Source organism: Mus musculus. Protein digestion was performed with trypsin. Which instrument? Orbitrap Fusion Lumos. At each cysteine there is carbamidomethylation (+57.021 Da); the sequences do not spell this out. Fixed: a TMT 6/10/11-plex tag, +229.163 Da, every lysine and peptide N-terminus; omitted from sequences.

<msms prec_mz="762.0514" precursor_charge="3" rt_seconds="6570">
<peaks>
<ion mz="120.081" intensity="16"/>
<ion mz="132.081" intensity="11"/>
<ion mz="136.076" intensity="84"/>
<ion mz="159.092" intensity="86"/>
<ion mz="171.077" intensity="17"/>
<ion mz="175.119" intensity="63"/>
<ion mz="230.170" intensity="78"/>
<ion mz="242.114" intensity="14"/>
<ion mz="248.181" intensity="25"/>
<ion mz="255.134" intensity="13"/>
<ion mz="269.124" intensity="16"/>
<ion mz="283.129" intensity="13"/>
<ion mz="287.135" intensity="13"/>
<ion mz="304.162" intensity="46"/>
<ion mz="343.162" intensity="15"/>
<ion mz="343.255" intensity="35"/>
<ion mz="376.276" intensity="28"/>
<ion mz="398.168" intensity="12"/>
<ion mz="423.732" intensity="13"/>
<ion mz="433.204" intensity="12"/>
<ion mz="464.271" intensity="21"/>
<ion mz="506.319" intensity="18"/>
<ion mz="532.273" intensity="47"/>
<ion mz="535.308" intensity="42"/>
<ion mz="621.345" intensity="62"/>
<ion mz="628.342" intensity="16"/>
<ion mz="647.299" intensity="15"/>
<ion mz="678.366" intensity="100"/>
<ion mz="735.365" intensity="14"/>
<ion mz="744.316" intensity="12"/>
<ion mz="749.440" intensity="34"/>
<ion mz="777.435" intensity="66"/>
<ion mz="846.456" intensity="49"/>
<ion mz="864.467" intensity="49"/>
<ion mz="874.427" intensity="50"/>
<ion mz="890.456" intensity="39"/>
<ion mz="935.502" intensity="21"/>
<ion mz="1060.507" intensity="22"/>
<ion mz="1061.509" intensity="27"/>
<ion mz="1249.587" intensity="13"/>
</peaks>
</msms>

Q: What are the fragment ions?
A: y1+ +R at 175.119, y2+ +E at 304.162, y3+ +E at 433.204, y4+ +V at 532.273, y5+ +D at 647.299, y7+ +LN at 874.427, y8+ +W at 1060.507, b1+ +L at 343.255, b2+ +Y at 506.319, b3+ +D at 621.345, b4+ +G at 678.366, b5+ +V at 777.435, b6+ +S at 864.467, b7+ +A at 935.502, y2-NH3+ at 287.135, y6-NH3+ at 744.316, b6-H2O+ at 846.456, a5+ at 749.440, internal LND at 343.162, Imm-Y at 136.076, Imm-W at 159.092, cleaved tag at 230.170, y8+ 13C at 1061.509

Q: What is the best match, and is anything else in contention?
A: LYDGVSATSTWLNDVEER (0.99)

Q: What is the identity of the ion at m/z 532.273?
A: What appears at m/z 532.273 is y4+, namely the last 4 residues (VEER), charge 1+.